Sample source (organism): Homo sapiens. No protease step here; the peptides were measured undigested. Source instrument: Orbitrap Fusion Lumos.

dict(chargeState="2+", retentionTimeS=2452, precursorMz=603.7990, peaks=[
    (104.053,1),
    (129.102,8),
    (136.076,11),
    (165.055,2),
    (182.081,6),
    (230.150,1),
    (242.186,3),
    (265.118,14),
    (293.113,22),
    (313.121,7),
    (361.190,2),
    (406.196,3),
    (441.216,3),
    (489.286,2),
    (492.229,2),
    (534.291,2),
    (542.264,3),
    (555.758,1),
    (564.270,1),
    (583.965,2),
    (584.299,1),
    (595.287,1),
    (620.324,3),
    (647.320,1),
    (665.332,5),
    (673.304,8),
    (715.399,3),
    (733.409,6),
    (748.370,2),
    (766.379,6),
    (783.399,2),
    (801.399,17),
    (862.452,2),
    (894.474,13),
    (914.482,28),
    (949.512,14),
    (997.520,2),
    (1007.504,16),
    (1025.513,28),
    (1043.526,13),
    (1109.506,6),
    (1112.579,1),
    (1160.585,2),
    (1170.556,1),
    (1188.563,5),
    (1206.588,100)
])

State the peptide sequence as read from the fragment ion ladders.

The precursor at m/z 603.7990 with charge 2+ has a neutral mass of 1205.583 Da.

y series, C-terminal residue first, counted from water plus a proton (19.018):
y1 182.081: +163.063 = Y
y2 313.121: +131.040 = M
y3 441.216: +128.095 = K
y4 542.264: +101.048 = T
y5 673.304: +131.040 = M
y6 801.399: +128.095 = K
y7 914.482: +113.083 = L/I
y8 1043.526: +129.044 = E
MH+ exceeds the last y ion by 163.06, corresponding to Y

Stepping through the b ions from the N-terminus, beginning from a proton (1.007):
b2 293.113: +292.106 = a gap that fits E + Y (order open)
b3 406.196: +113.083 = L/I
b4 534.291: +128.095 = K
b5 665.332: +131.041 = M
b6 766.379: +101.047 = T
b7 894.474: +128.095 = K
b8 1025.513: +131.039 = M
Spacing between the final b ion and MH+ minus water: 163.07 = Y

The match is YEIKMTKMY (calculated mass 1205.582 Da). The ladders do not distinguish L from I.

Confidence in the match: almost certain
Labelled peaks: 104.053 [imm(M)], 136.076 [imm(Y)], 182.081 [y1], 230.150 [internal TK], 242.186 [internal IK], 265.118 [a2], 293.113 [b2], 313.121 [y2], 361.190 [internal KMT], 406.196 [b3], 441.216 [y3], 489.286 [internal KMTK], 492.229 [internal MTKM], 534.291 [b4], 542.264 [y4], 595.287 [parent-NH3²⁺], 647.320 [b5-H2O], 665.332 [b5], 673.304 [y5], 748.370 [b6-H2O], 766.379 [b6], 801.399 [y6], 894.474 [b7], 914.482 [y7], 997.520 [a8], 1007.504 [b8-H2O], 1025.513 [b8], 1043.526 [y8], 1206.588 [parent]